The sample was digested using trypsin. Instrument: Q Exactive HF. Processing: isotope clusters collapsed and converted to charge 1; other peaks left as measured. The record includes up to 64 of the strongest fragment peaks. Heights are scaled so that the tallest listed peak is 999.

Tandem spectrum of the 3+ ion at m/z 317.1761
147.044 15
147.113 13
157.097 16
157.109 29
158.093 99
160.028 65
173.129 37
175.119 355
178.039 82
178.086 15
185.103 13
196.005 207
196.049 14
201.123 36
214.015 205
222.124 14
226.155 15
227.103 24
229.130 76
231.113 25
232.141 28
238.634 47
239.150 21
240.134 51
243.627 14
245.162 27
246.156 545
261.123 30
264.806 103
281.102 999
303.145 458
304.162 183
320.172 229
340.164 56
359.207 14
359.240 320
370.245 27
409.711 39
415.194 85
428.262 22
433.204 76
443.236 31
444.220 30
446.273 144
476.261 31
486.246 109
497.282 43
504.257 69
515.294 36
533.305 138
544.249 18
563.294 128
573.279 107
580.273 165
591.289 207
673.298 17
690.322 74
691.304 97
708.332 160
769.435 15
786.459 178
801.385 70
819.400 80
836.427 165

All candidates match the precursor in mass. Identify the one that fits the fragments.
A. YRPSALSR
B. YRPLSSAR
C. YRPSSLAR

It is C, YRPSSLAR.

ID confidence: 90%
Explained peaks: 175.119 (y1), 246.156 (y2), 359.240 (y3), 446.273 (y4), 533.305 (y5), 786.459 (y7), 320.172 (b2), 504.257 (b4), 591.289 (b5), 157.109 (y1-H2O), 158.093 (y1-NH3), 229.130 (y2-NH3), 428.262 (y4-H2O), 515.294 (y5-H2O), 769.435 (y7-NH3), 303.145 (b2-NH3), 486.246 (b4-H2O), 243.627 (b4-H2O^2+), 573.279 (b5-H2O), 476.261 (a4), 563.294 (a5), 173.129 (internal-SL-CO), 201.123 (internal-SL)